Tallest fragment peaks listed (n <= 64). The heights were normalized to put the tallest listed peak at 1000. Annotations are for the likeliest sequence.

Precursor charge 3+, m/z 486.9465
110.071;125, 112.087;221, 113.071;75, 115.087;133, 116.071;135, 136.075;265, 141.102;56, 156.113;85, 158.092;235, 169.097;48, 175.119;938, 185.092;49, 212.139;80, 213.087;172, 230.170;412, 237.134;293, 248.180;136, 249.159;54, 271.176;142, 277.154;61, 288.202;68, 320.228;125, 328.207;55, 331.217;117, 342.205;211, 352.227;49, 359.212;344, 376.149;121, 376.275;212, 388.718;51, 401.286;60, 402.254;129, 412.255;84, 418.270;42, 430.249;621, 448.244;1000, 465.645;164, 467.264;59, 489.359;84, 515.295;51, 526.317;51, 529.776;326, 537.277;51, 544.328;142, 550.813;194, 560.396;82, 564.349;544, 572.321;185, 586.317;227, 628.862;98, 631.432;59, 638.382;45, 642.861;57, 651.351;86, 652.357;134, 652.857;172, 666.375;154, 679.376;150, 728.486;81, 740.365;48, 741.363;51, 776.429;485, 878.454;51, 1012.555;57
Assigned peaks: [(175.119, "y(1)"), (288.202, "y(2)"), (401.286, "y(3)"), (564.349, "y(4)"), (679.376, "y(5)"), (776.429, "y(6)"), (388.718, "y(6)(2+)"), (515.295, "y(8)(2+)"), (550.813, "y(9)(2+)"), (359.212, "b(1)"), (430.249, "b(2)"), (342.205, "b(4)(2+)"), (448.244, "b(6)(2+)"), (529.776, "b(7)(2+)"), (586.317, "b(8)(2+)"), (642.861, "b(9)(2+)"), (158.092, "y(1)-17"), (271.176, "y(2)-17"), (1012.555, "y(8)-17"), (666.375, "b(4)-17"), (878.454, "b(6)-17"), (331.217, "a(1)"), (402.254, "a(2)"), (141.102, "int AP-28"), (169.097, "int AP"), (185.092, "int PD-28"), (213.087, "int PD"), (249.159, "int YL-28"), (277.154, "int YL"), (376.149, "int PDY"), (112.087, "R-17 immonium"), (136.075, "Y immonium"), (230.170, "cleaved tag")]
Match: (+229.16)-EAPRPDYLLR (confident, 99%)
Explained intensity: 70%
Bond coverage: 8 of 9
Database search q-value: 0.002
Residues the ladder does not order: P3-R4

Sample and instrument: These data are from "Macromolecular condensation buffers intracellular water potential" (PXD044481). Taxon: Mus musculus. Conditions of this sample: material: primary lung fibroblasts; tmt channels: control, hypoosmotic, hyperosmotic, low temperature, high temperature (duplicates) mixed in one run. Protease for the digest: trypsin. Spectra from Q Exactive, fragmentation method HCD.